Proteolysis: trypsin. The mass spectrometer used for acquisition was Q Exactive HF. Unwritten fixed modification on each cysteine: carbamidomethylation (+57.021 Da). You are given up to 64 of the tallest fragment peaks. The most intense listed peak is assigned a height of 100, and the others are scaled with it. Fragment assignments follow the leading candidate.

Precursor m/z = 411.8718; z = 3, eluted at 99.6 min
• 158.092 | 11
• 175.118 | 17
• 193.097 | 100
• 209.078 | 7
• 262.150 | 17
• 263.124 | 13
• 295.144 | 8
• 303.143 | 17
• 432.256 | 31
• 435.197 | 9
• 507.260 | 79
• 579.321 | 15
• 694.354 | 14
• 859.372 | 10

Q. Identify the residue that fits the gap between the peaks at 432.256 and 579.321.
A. The peaks are 147.065 apart, matching phenylalanine (F) with residue mass 147.068.

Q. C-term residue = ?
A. It is arginine (R).

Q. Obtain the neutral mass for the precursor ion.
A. Using (m/z − 1.00728) × 3, the mass is 1232.594 Da.

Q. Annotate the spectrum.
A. 193.097: a2, 507.260: y8++, 432.256: y4, 175.118: y1, 262.150: y2, 579.321: y5, 694.354: y6, 158.092: y1-NH3, 859.372: b7, 435.197: internal YRD

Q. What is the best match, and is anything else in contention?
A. GYYRDFGLSR, 99%

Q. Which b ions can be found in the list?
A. b7.

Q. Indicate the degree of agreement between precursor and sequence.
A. Calculation gives m/z 411.8719, hence an error of -0.2 ppm.

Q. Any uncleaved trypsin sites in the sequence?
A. It contains 1, located after R4.

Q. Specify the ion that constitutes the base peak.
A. The peak at m/z 193.097 is assigned to a2, which represents the first 2 residues (GY), charge 1+, minus CO.